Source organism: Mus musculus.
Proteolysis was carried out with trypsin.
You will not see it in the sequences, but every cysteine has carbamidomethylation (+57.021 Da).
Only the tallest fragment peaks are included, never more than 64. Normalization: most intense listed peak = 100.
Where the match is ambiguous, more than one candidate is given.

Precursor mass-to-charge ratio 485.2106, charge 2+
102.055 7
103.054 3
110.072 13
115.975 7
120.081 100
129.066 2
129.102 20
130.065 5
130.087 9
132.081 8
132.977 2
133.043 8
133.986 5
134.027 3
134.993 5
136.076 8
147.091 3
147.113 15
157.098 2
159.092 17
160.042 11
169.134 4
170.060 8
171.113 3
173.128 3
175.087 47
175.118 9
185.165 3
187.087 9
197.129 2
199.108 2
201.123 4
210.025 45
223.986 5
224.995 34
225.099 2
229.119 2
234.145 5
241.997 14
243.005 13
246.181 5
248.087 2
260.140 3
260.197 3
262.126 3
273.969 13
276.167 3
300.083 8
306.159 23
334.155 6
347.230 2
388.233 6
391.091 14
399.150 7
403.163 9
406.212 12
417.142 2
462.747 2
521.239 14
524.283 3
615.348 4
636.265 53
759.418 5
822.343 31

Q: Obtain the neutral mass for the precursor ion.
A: The calculation (m/z − 1.00728) × 2 returns 968.407 Da.

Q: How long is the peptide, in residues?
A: A total of 7 residues.

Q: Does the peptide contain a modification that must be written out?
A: None to report.

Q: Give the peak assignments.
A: y1 +K (147.113) | y2 +V (246.181) | y3 +C (406.212) | y4 +D (521.239) | y5 +D (636.265) | y6 +W (822.343) | b2 +FW (334.155) | y1-H2O (129.102) | y1-NH3 (130.087) | y6-NH3^2 (403.163) | a2 (306.159) | int. DDC (391.091) | int. WDD (417.142) | F immonium (120.081) | C(cam) immonium (133.043) | W immonium (159.092)

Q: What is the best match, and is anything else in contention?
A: FWDDCVK (prob. 99%)

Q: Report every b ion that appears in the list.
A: b2.